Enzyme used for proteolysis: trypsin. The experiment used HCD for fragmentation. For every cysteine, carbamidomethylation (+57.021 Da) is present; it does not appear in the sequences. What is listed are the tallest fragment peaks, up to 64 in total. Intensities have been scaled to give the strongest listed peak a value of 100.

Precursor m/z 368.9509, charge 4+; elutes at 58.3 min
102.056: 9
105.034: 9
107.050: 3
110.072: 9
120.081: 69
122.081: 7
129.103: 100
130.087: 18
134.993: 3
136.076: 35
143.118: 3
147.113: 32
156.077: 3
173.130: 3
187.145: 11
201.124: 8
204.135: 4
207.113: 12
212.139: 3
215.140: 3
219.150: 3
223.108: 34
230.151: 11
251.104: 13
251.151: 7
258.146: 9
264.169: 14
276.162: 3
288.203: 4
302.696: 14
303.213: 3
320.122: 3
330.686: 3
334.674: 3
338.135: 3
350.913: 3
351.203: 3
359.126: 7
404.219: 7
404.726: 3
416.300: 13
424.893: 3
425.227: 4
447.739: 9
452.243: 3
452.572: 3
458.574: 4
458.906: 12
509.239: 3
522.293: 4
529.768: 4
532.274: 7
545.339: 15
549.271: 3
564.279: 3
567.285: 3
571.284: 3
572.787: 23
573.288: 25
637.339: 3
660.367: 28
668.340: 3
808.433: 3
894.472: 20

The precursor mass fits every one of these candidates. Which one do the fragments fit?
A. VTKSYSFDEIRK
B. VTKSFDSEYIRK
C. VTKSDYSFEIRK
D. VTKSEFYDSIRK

Result: A, VTKSYSFDEIRK. Matched b and y ions by option: 13 for A, 7 for B, 8 for C and 7 for D.

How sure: 99%
Explained peaks:
- 102.06: Imm-E
- 120.08: Imm-F
- 129.10: y1-H2O+
- 130.09: y1-NH3+
- 136.08: Imm-Y
- 147.11: y1+
- 173.13: a2+
- 201.12: b2+
- 212.14: internal-TK-H2O
- 223.11: internal-SY-CO
- 230.15: internal-TK
- 251.10: internal-SY
- 264.17: y4-H2O++
- 303.21: y2+
- 320.12: internal-SYS-H2O
- 330.69: y5++
- 338.14: internal-SYS
- 404.22: y6++
- 416.30: y3+
- 424.89: y10+++
- 425.23: y10+++ iso1
- 447.74: y7++
- 458.57: y11+++
- 545.34: y4+
- 564.28: y9-NH3++
- 572.79: y9++
- 573.29: y9++ iso1
- 660.37: y5+
- 894.47: y7+